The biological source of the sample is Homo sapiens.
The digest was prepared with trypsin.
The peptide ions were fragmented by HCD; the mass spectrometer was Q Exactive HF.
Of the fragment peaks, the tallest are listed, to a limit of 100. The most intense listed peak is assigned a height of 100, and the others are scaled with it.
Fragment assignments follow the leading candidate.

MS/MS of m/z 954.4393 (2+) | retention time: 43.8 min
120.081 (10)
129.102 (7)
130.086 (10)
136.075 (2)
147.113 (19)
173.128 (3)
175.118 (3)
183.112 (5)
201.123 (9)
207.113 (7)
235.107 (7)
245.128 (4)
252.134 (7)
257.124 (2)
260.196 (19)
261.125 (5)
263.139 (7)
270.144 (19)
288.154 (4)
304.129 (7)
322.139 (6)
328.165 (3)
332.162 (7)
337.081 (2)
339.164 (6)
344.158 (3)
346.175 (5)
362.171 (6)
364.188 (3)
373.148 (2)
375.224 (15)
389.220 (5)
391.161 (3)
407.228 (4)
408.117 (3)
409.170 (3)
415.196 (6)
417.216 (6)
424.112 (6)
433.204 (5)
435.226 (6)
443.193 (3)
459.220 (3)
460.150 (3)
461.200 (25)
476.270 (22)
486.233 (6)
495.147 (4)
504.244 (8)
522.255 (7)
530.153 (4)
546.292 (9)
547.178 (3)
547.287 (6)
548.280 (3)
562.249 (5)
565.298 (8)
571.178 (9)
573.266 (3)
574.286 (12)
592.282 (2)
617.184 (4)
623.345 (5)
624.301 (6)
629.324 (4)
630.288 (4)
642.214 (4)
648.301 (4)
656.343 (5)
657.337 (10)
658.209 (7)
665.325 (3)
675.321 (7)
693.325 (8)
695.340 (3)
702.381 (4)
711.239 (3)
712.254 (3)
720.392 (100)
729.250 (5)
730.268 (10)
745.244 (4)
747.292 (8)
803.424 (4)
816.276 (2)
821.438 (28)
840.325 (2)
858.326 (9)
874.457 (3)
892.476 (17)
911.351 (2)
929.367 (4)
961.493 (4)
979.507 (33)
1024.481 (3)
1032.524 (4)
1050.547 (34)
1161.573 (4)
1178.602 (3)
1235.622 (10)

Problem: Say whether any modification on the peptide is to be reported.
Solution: Yep: trioxidation on C6.

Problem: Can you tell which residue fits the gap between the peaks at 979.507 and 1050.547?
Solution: The spacing comes out at 71.040. That corresponds to alanine (A), residue mass 71.037.

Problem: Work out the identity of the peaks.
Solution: 120.08 immonium F; 129.10 y1-18; 130.09 y1-17; 147.11 y1; 173.13 a2; 183.11 b2-18; 201.12 b2; 207.11 SF-28 internal; 235.11 SF internal; 245.13 PF internal; 257.12 GQA internal; 260.20 y2; 270.14 b3-18; 288.15 b3; 304.13 SSF-18 internal; 322.14 SSF internal; 328.17 TPF-18 internal; 337.08 C(triox)GQ internal; 344.16 GQAS internal; 346.18 TPF internal; 375.22 y3; 407.23 a4; 408.12 C(triox)GQA internal; 409.17 SSFS internal; 417.22 b4-18; 424.11 SC(triox)GQ internal; 435.23 b4; 461.20 PFTD internal; 476.27 y4; 504.24 b5-18; 522.26 b5; 574.29 PFTDI internal; 623.35 y5; 702.38 y6-18; 712.25 b7-18; 720.39 y6; 730.27 b7; 803.42 y7-18; 821.44 y7; 840.33 b8-18; 858.33 b8; 874.46 y8-18; 892.48 y8; 911.35 b9-18; 929.37 b9; 961.49 y9-18; 979.51 y9; 1032.52 y10-18; 1050.55 y10; 1161.57 y11-17; 1178.60 y11; 1235.62 y12

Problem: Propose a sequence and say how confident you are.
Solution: LSSFSC(triox)GQASATPFTDIK, 90%

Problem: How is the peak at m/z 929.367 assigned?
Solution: The signal at m/z 929.367 is annotated b9: the first 9 residues (LSSFSCGQA), charge 1+.